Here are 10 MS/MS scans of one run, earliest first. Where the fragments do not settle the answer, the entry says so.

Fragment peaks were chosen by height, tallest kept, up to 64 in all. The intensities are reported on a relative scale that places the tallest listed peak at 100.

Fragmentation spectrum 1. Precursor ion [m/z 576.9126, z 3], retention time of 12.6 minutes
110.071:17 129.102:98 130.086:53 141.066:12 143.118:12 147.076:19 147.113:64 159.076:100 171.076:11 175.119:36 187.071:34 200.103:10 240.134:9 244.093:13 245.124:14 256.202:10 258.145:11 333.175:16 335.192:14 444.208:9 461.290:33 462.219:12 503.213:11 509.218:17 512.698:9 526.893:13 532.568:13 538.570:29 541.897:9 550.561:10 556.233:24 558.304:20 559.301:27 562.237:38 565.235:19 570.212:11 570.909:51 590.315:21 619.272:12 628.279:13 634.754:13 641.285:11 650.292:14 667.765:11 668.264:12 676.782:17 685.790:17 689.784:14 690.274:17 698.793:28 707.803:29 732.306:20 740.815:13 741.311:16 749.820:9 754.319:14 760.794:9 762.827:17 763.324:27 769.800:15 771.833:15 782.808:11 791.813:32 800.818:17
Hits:
1. DAQDTTKPEDKEGEK with a calcium ion in place of two protons (+37.947 Da) (unlocalised) (prob. 0.90)
What each peak is:
y1-H2O: 129.102
y1-NH3: 130.086
y1: 147.113
a2: 159.076
b2: 187.071
internal-AQ: 200.103
internal-QD: 244.093
y2-H2O: 258.145
y3: 333.175
y4-H2O: 444.208
y4: 462.219
b9(2+): 512.698
y14(3+): 538.570
b10(2+): 570.212
precursor-H2O(3+): 570.909
y5: 590.315
y11-H2O(2+): 641.285
y11(2+): 650.292
b12-NH3(2+): 690.274
y12(2+): 707.803
y13-H2O(2+): 762.827
y13-NH3(2+): 763.324
y13(2+): 771.833
b14-H2O(2+): 782.808
b14(2+): 791.813

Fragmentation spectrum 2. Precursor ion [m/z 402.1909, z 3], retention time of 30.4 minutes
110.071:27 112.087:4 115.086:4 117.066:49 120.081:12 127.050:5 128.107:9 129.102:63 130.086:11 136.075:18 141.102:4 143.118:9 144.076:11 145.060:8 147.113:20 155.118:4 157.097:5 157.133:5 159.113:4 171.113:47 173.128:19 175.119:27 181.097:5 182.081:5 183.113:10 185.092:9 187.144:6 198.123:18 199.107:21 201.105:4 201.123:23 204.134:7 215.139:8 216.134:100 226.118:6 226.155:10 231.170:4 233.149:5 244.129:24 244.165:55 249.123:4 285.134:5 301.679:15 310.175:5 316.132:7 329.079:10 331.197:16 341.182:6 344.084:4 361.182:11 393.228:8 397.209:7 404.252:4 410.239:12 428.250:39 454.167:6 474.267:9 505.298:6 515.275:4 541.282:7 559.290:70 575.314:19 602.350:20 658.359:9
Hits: no peptide assigned

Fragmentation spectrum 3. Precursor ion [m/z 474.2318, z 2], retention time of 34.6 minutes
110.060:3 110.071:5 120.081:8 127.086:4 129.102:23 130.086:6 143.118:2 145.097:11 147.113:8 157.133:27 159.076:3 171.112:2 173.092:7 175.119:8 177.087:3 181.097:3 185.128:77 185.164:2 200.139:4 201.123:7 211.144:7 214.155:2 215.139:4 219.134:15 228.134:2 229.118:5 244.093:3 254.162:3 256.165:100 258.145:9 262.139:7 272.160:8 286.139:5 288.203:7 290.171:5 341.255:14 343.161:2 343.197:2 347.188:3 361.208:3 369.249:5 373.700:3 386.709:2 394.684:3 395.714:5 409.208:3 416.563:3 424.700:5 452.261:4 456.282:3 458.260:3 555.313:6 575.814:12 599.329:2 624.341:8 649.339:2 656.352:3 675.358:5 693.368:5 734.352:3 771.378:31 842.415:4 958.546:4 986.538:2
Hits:
1. RPPTFGDAS (prob. 0.85)
2. anything else (prob. 0.15)
What each peak is:
F immonium: 120.081
y2-H2O: 159.076
y2: 177.087
b2: 254.162
b4: 452.261
b5: 599.329
b6: 656.352
b7: 771.378
b8: 842.415

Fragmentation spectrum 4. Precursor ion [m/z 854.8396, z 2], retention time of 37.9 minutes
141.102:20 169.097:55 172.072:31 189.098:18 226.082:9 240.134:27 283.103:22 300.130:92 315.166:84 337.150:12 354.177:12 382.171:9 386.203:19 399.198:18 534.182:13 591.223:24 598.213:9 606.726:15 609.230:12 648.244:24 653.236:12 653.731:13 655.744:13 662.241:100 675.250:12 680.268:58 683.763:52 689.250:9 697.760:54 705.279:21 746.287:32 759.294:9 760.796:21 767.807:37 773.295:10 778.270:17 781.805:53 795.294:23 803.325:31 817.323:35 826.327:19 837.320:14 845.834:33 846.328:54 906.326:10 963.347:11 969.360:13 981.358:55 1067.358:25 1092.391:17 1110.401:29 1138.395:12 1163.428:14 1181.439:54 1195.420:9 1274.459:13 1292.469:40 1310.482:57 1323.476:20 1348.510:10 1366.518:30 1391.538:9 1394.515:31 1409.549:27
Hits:
1. GNQVEAEGEDAGQAPAAG + a calcium ion in place of two protons (+37.947 Da) (site open) (prob. 0.90)
What each peak is:
internal-AP-CO: 141.102
internal-AP: 169.097
b2: 172.072
internal-APA: 240.134
b3-NH3: 283.103
b3: 300.130
y4: 315.166
internal-GQAP: 354.177
b4-NH3: 382.171
y5: 386.203
b4: 399.198
y9-NH3: 778.270
y9: 795.294
precursor-H2O(2+): 845.834
precursor-NH3(2+): 846.328
y10-H2O: 906.326
y11-H2O: 963.347
y11: 981.358
b10: 1067.358
y12-H2O: 1092.391
y12: 1110.401
b11: 1138.395
y13-H2O: 1163.428
y13: 1181.439
b12: 1195.420
y14-H2O: 1292.469
y14: 1310.482
b13: 1323.476
a14: 1366.518
y15-H2O: 1391.538
b14: 1394.515
y15: 1409.549

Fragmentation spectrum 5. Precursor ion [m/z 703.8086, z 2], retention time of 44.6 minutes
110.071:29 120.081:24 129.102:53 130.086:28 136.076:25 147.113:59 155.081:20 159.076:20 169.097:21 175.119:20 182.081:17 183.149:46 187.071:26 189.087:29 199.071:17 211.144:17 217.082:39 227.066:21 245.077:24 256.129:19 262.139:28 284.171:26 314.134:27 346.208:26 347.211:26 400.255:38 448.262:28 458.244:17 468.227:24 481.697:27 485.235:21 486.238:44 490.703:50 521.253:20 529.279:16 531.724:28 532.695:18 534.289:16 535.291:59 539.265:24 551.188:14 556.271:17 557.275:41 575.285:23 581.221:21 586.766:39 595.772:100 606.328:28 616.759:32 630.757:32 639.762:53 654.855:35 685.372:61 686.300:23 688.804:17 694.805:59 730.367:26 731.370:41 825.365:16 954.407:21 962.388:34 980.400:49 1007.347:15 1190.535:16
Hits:
1. SEPIPESNDGPVK, carrying a calcium ion in place of two protons (+37.947 Da) at an undetermined site (prob. 0.40)
2. anything else (prob. 0.60)
What each peak is:
y1-H2O: 129.102
y1-NH3: 130.086
y1: 147.113
a2: 189.087
b2-H2O: 199.071
b2: 217.082
b3: 314.134
y4: 400.255
y9-H2O(2+): 481.697
y9(2+): 490.703
y11-H2O(2+): 586.766
y11(2+): 595.772
precursor-H2O(2+): 694.805
y9-H2O: 962.388
y9: 980.400
y11: 1190.535

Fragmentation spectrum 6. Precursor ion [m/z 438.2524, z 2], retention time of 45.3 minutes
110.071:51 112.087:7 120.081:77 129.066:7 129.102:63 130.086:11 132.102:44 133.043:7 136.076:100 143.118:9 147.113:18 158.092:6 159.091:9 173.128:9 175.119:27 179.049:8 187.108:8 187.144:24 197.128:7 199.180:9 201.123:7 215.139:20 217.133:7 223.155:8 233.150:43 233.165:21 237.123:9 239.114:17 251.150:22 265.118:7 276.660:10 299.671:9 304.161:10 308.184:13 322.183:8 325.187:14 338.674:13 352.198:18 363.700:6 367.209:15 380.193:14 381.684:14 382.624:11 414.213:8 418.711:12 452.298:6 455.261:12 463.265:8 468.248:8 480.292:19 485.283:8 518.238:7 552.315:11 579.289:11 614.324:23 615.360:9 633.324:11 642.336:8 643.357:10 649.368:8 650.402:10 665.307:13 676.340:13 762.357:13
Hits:
1. KTHLYTL (prob. 0.90)
What each peak is:
H immonium: 110.071
y1: 132.102
Y immonium: 136.076
y2-H2O: 215.139
y2: 233.150
b5(2+): 322.183
internal-THL: 352.198
b6-H2O(2+): 363.700
b3: 367.209
internal-HLY: 414.213
a4: 452.298
b4-NH3: 463.265
b4: 480.292
a5: 615.360
b5: 643.357

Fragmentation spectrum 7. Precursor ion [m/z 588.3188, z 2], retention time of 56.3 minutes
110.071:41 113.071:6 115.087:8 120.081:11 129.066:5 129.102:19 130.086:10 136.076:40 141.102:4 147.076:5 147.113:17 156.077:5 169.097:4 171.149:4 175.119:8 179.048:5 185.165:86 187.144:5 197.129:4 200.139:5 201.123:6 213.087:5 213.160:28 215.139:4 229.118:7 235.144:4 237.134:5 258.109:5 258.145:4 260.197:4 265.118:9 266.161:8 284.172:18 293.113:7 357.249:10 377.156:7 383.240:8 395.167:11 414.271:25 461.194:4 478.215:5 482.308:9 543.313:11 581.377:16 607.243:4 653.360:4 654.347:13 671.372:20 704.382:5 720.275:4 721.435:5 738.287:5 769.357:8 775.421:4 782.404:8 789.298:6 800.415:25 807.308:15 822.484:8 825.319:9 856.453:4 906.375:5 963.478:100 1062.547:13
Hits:
1. LVYEQEGPLK (prob. 0.99)
What each peak is:
y1-H2O: 129.102
y1-NH3: 130.086
Y immonium: 136.076
y1: 147.113
a2: 185.165
b2: 213.160
internal-EQ: 258.109
y2: 260.197
internal-YE-CO: 265.118
internal-YE: 293.113
y3: 357.249
y4: 414.271
y5: 543.313
y6-H2O: 653.360
y6-NH3: 654.347
y6: 671.372
y7-H2O: 782.404
y7: 800.415
y8: 963.478
y9: 1062.547

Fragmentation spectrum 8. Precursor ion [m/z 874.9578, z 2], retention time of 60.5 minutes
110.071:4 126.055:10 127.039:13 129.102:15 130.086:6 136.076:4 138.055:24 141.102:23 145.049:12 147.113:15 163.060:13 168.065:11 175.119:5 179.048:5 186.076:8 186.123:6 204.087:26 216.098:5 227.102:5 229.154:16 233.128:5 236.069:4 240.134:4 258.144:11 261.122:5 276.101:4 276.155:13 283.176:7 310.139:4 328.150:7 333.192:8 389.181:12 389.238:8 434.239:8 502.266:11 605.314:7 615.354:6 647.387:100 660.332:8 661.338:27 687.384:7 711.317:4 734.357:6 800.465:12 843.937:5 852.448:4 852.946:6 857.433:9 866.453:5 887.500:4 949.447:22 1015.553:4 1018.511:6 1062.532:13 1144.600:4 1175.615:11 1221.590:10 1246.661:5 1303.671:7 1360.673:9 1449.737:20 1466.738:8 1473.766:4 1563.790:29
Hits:
1. K(+57.02)PYQLISQESEIEK (prob. 0.50)
2. (+57.02)-KPYQLISQESEIEK (prob. 0.40)
The site of the modification is ambiguous.
What each peak is (best match):
y1-H2O: 129.102
y1-NH3: 130.086
Y immonium: 136.076
y1: 147.113
y2-H2O: 258.144
y2: 276.155
b2: 283.176
internal-PYQ: 389.181
y3: 389.238
internal-PYQL: 502.266
y5: 605.314
internal-PYQLI: 615.354
b5: 687.384
y6: 734.357
b6: 800.465
b7: 887.500
y8: 949.447
b8: 1015.553
y9: 1062.532
b9: 1144.600
y10: 1175.615
y11: 1303.671
b11: 1360.673
y12: 1466.738
b12: 1473.766
y13: 1563.790

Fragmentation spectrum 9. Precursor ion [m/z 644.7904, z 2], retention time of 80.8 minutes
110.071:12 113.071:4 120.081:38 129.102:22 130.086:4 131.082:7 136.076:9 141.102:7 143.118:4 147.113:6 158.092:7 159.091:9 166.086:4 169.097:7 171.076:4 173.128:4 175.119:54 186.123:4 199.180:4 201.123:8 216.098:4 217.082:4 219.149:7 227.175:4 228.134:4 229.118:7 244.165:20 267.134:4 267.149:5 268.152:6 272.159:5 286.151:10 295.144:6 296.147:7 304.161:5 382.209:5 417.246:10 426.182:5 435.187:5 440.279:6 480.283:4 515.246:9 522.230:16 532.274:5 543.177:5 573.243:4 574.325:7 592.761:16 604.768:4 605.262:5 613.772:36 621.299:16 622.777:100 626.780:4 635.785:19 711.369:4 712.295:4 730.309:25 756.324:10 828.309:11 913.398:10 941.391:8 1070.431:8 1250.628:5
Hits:
1. VFEELTDIER, carrying a calcium ion in place of two protons (+37.947 Da) at an undetermined site (prob. 0.90)
What each peak is:
F immonium: 120.081
y1-NH3: 158.092
y1: 175.119
a2: 219.149
y2-H2O: 286.151
y2: 304.161
y3: 417.246
y4-NH3: 515.246
y4: 532.274
b4: 543.177
precursor-H2O(2+): 635.785
y7: 913.398

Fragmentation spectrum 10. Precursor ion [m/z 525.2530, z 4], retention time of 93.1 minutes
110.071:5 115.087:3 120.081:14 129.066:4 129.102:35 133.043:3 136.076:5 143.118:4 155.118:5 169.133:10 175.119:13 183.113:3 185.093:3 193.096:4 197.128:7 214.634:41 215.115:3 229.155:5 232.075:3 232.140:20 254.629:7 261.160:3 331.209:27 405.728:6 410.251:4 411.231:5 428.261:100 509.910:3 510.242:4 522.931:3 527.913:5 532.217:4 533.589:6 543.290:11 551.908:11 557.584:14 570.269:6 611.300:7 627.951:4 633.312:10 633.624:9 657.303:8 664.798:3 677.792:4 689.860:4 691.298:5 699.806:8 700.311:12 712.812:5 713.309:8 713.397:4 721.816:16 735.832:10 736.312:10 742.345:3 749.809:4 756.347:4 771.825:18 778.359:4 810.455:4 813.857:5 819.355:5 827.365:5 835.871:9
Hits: no peptide assigned

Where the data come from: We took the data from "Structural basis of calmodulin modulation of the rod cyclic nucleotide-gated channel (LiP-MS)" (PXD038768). The biological source of the sample is Bos taurus. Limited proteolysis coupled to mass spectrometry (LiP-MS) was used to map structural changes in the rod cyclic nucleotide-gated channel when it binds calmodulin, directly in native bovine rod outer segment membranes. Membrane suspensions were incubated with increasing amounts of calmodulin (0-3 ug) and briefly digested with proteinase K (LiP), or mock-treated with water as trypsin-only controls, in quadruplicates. Conditions of this sample: material: rod outer segment membranes. Cleavage enzyme: trypsin. The spectra come from Orbitrap Exploris 480, and fragmentation was by HCD.